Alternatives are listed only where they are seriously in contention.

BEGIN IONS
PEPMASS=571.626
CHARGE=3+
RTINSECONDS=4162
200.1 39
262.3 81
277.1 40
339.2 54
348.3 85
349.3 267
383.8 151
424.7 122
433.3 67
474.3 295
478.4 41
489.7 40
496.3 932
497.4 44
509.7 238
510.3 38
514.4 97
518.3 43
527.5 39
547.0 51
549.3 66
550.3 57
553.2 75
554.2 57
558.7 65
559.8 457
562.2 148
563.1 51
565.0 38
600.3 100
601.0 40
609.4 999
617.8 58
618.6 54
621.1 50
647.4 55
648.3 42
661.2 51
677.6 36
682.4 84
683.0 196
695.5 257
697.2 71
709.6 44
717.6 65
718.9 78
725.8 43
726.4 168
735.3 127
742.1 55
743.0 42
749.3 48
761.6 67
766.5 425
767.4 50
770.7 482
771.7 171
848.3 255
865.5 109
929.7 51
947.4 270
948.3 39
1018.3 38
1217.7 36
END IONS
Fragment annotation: {"262.3": "y2 +SR", "349.3": "y3 +S", "496.3": "y4 +F", "695.5": "y6 +QA", "348.3": "y6++", "766.5": "y7 +A", "383.8": "y7++", "865.5": "y8 +V", "433.3": "y8++", "547.0": "y10++ +NL", "718.9": "y13++ +DTQ", "277.1": "b2 +YI", "735.3": "b6", "848.3": "b7 +L", "947.4": "b8 +V", "474.3": "b8++", "509.7": "b9++ +A", "1217.7": "b11 +QA", "609.4": "b11++", "683.0": "b12++ +F", "726.4": "b13++ +S", "478.4": "y4-H2O", "549.3": "y5-H2O", "600.3": "b11-H2O++", "497.4": "y4 isotope", "767.4": "y7 isotope", "948.3": "b8 isotope"}
Ranking:
1) YIDTQNLVAQAFSSR, 99%
Modified residues: none; Theoretical neutral mass: 1711.8529 Da; Explained intensity: 64%; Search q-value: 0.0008; Protein match: Mitochondrial import inner membrane translocase subunit (CGI_10011086, K1RCL2); Position in protein: 70-84; Measured neutral mass: 1711.856 Da

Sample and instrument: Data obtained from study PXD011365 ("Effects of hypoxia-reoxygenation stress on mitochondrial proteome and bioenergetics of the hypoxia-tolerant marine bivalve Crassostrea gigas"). Sample: Magallana gigas. Recorded for this sample: material: gill mitochondria. Digestion was done with trypsin. Precursor fragmentation: CID. Fragment tolerance: 0.5 m/z.